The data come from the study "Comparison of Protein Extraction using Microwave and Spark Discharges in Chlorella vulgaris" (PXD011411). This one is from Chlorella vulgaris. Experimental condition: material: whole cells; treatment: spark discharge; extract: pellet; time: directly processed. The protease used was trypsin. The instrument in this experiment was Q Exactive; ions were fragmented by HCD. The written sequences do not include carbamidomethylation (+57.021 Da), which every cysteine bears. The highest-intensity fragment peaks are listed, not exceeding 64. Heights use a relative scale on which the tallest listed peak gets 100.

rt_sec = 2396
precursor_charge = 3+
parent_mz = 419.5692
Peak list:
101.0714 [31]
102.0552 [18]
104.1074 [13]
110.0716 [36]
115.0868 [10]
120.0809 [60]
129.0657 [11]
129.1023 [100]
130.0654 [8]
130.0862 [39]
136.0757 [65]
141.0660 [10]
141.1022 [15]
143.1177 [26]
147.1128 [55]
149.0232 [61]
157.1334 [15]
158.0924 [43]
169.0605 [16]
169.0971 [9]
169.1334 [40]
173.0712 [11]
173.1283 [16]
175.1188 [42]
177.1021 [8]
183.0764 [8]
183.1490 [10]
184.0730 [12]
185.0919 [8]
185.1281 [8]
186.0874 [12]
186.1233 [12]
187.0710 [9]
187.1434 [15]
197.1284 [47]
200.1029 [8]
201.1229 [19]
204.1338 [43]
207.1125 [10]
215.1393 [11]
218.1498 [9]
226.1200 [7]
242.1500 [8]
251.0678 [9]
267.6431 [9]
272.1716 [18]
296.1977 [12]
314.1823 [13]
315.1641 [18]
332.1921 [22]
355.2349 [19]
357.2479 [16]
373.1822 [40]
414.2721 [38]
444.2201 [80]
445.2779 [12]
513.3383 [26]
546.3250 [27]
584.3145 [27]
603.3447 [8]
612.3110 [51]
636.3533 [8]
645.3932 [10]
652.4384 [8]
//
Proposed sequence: RTDAPAVTIQGK [very strong]
Calculated monoisotopic mass: 1255.6884 Da
Share of listed intensity explained: 39%
Taxon: Chlorella vulgaris
Observed mass: 1255.686 Da
Order not fixed by the main ion series: R1-D3, P5-A6
Fragment matches: 129.10 -> y1-H2O, 444.22 -> b4, 147.11 -> y1, 612.31 -> b6, 204.13 -> y2, 373.18 -> b3, 130.09 -> y1-NH3, 101.07 -> immonium Q, 584.31 -> a6, 546.33 -> y5, 332.19 -> y3, 315.16 -> y3-NH3, 314.18 -> y3-H2O, 445.28 -> y4, 186.12 -> y2-H2O, 645.39 -> y6